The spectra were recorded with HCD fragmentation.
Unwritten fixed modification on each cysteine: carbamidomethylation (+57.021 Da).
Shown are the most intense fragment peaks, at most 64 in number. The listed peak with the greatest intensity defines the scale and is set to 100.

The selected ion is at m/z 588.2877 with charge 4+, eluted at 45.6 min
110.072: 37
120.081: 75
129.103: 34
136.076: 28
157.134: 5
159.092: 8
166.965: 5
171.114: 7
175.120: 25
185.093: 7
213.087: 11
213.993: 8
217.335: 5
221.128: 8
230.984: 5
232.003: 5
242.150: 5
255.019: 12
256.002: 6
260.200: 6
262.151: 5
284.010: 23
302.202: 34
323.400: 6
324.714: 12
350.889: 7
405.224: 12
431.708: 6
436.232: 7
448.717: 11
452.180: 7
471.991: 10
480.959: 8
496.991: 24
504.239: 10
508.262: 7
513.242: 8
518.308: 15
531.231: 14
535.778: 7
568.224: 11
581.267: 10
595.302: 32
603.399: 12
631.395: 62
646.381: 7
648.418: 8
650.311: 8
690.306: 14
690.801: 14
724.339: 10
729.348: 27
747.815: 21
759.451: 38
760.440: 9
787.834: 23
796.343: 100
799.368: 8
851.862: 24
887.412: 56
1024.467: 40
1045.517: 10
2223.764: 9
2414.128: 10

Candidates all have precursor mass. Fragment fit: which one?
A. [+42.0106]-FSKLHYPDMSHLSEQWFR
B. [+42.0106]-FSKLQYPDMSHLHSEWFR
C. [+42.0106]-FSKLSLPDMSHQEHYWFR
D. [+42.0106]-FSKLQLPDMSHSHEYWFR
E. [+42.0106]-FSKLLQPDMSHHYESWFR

[+42.0106]-FSKLLQPDMSHHYESWFR, choice E.

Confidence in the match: almost certain, 99%
Annotation:
m/z 110.072: immonium H
m/z 120.081: immonium F
m/z 136.076: immonium Y
m/z 159.092: immonium W
m/z 175.120: y1
m/z 185.093: PD-CO internal
m/z 213.087: PD internal
m/z 242.150: LQ internal
m/z 508.262: y3
m/z 518.308: b4
m/z 531.231: y12+++
m/z 568.224: PDMSH internal
m/z 581.267: y8++
m/z 595.302: y4
m/z 690.306: y10++
m/z 690.801: y10++ M+1
m/z 724.339: y5
m/z 747.815: y11++
m/z 759.451: b6
m/z 787.834: y12-NH3++
m/z 796.343: y12++
m/z 851.862: y13-NH3++
m/z 887.412: y6
m/z 1024.467: y7